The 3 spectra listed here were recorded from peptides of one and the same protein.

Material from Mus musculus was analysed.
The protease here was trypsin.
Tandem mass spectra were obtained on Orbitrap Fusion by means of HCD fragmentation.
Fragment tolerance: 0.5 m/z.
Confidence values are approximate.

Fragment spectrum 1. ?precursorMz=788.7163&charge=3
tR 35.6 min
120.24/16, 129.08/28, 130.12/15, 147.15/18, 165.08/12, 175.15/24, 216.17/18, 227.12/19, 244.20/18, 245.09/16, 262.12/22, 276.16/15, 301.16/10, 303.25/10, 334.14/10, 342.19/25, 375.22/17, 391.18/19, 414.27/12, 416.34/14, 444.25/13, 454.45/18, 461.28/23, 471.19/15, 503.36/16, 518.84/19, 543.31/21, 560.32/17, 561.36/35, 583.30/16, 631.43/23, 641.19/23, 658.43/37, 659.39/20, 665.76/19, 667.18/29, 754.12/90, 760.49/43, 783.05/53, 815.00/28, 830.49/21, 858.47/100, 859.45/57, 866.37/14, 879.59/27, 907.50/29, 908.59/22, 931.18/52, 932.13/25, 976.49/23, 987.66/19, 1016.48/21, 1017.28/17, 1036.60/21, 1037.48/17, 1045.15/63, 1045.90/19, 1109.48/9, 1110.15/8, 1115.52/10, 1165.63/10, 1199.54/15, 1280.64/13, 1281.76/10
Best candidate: RSSLVDEAPEDEEFEQKISR - 0.99
Peaks accounted for: 175.15 y(1) | 262.12 y(2) | 375.22 y(3) | 503.36 y(4) | 631.43 y(5) | 760.49 y(6) | 907.50 y(7) | 454.45 y(7) 2+ | 1036.60 y(8) | 518.84 y(8) 2+ | 1165.63 y(9) | 583.30 y(9) 2+ | 1280.64 y(10) | 754.12 y(12) 2+ | 244.20 b(2) | 444.25 b(4) | 543.31 b(5) | 658.43 b(6) | 858.47 b(8) | 1199.54 b(11) | 931.18 b(16) 2+ | 227.12 b(2)-NH3 | 129.08 a(1) | 216.17 a(2) | 303.25 a(3) | 416.34 a(4) | 830.49 a(8) | 641.19 y(10) 2+ or y(16) 3+ | 783.05 parent-H2O 3+ | 120.24 imm F | 659.39 b(6) M+1 | 859.45 b(8) M+1 | 1037.48 y(8) M+1 | 1281.76 y(10) M+1

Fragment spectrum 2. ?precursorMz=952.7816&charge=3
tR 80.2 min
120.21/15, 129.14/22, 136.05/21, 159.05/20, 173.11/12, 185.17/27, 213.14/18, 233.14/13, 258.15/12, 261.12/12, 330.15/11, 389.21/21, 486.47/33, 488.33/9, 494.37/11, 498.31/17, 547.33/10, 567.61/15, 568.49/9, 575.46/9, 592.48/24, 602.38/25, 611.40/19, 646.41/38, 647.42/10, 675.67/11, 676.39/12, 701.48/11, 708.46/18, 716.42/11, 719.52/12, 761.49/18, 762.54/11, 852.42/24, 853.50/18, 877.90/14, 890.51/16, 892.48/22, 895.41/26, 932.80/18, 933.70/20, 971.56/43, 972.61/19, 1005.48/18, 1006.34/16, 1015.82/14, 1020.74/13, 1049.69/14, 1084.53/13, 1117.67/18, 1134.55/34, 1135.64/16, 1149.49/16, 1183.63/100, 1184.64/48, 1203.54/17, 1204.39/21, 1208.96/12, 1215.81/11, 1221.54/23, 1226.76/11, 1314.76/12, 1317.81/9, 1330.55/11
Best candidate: RQFDEESLESFSSMPDPIDPTTVTK - 0.99
Peaks accounted for: 646.41 y(6) | 761.49 y(7) | 971.56 y(9) | 486.47 y(9) 2+ | 1183.63 y(11) | 592.48 y(11) 2+ | 1314.76 y(12) | 701.48 y(13) 2+ | 547.33 b(4) | 676.39 b(5) | 892.48 b(7) | 1005.48 b(8) | 1134.55 b(9) | 1221.54 b(10) | 611.40 b(10) 2+ | 1203.54 b(10)-H2O | 719.52 b(12)-H2O 2+ | 129.14 a(1) or y(1)-H2O | 120.21 imm F | 647.42 y(6) M+1 | 762.54 y(7) M+1 | 972.61 y(9) M+1 | 1135.64 b(9) M+1 | 1184.64 y(11) M+1

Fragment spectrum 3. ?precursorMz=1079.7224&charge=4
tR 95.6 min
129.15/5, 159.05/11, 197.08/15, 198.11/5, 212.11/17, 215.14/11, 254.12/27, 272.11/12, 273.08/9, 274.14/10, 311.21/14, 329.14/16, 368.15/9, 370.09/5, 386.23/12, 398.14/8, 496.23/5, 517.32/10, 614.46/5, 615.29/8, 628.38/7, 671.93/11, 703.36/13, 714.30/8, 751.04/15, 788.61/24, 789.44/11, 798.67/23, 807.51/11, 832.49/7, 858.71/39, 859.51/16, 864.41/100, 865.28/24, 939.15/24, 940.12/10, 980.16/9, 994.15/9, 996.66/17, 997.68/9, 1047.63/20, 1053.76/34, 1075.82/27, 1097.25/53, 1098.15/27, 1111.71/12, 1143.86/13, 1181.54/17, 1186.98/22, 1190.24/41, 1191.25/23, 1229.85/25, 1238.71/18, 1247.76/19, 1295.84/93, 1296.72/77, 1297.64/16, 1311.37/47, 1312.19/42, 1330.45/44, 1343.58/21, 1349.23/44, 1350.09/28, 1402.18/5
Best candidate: (ac)-ATGGGPFEEVMHDQDLPNWSNDSVDDRLNNMEWGGQQK - 0.99
Peaks accounted for: 517.32 y(5) | 703.36 y(6) | 832.49 y(7) | 788.61 y(13) 2+ | 939.15 y(16) 2+ | 996.66 y(17) 2+ | 1097.25 y(19) 2+ | 1190.24 y(20) 2+ | 1295.84 y(22) 2+ | 1143.86 y(29) 3+ | 1229.85 y(31) 3+ | 1311.37 y(33) 3+ | 1349.23 y(35) 3+ | 215.14 b(2) | 272.11 b(3) | 329.14 b(4) | 628.38 b(12) 2+ | 807.51 b(15) 2+ | 129.15 y(1)-H2O | 197.08 b(2)-H2O | 254.12 b(3)-H2O | 311.21 b(4)-H2O | 368.15 b(5)-H2O | 386.23 b(5) or y(3)-NH3 | 1053.76 y(18) 2+ or b(19)-H2O 2+ | 159.05 imm W

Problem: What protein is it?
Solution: Pericentriolar material 1 protein (Pcm1, Q9R0L6).